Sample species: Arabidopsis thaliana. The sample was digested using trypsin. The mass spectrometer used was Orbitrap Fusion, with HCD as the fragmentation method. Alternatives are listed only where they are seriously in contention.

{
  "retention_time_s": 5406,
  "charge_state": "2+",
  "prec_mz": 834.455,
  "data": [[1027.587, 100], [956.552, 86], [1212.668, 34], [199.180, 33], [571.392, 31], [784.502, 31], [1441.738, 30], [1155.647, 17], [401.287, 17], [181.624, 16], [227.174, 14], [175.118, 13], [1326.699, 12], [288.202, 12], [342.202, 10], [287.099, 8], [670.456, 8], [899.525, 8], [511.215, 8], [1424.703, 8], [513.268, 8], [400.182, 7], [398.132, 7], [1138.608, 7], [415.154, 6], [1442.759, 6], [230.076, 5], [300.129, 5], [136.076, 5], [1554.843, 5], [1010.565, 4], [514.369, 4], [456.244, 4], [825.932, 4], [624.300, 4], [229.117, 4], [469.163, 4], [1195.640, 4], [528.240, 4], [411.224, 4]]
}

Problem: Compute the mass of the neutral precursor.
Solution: Mass (neutral) 1666.895 Da, computed as (m/z − 1.00728) × 2.

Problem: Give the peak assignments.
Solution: y1 = 175.118 | a2 = 199.180 | b2 = 227.174 | int(LD) = 229.117 | int(DN) = 230.076 | int(DNG) = 287.099 | y2 = 288.202 | int(NGQ) = 300.129 | b3 = 342.202 | int(LDNG) = 400.182 | y3 = 401.287 | int(DNGQ) = 415.154 | b4 = 456.244 | b5 = 513.268 | y4 = 514.369 | y5 = 571.392 | b6-NH3 = 624.300 | y6 = 670.456 | y7 = 784.502 | y8 = 899.525 | y9 = 956.552 | y10-NH3 = 1010.565 | y10 = 1027.587 | y11-NH3 = 1138.608 | y11 = 1155.647 | y12-NH3 = 1195.640 | y12 = 1212.668 | y13 = 1326.699 | y14-NH3 = 1424.703 | y14 = 1441.738

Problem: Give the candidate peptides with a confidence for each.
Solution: ILDNGQAGDNVGLLLR
Confidence in the match: very strong
Could also be: none in contention

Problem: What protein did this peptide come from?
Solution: Elongation factor Tu, mitochondrial (TUFA, Q9ZT91), residues 325 to 340 (not unique: other genes encoding it, 3).